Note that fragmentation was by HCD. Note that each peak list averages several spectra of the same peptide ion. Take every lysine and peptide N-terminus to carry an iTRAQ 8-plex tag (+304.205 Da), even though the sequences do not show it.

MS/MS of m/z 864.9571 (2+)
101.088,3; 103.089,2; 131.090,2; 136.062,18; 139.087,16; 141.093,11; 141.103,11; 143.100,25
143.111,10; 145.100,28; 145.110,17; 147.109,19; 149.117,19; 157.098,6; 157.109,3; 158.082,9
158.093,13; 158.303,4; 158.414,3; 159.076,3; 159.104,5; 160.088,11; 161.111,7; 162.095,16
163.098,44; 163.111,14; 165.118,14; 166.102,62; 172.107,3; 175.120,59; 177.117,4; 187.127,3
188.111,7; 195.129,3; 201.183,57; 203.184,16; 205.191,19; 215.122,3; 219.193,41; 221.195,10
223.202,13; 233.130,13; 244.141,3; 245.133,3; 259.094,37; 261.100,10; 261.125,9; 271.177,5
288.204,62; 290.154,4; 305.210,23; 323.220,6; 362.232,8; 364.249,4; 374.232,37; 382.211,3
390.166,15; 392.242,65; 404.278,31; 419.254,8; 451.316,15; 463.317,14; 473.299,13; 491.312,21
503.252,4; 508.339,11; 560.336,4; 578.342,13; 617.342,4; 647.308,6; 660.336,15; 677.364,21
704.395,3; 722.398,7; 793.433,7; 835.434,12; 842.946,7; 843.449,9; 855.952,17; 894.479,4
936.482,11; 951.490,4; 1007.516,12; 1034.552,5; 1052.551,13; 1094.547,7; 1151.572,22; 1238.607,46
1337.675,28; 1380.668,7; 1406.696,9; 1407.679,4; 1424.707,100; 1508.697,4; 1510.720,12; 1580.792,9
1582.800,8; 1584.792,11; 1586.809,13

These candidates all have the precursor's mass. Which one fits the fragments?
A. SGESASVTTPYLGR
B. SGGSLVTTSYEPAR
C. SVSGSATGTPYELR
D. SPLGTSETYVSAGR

Result: C, SVSGSATGTPYELR. Matched fragment ions of the b and y series: 4 for A, 3 for B, 18 for C and 3 for D.

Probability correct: 0.99
Identified fragments:
175.120 → y1
288.204 → y2
677.364 → y5
835.434 → y7
936.482 → y8
1007.516 → y9
1094.547 → y10
1151.572 → y11
1238.607 → y12
1337.675 → y13
392.242 → b1
491.312 → b2
578.342 → b3
722.398 → b5
793.433 → b6
894.479 → b7
951.490 → b8
1052.551 → b9
157.109 → y1-H2O
158.093 → y1-NH3
271.177 → y2-NH3
660.336 → y5-NH3
473.299 → b2-H2O
560.336 → b3-H2O
704.395 → b5-H2O
1034.552 → b9-H2O
364.249 → a1
463.317 → a2
855.952 → p-H2O²⁺
390.166 → int PYE
503.252 → int PYEL
305.210 → cleaved tag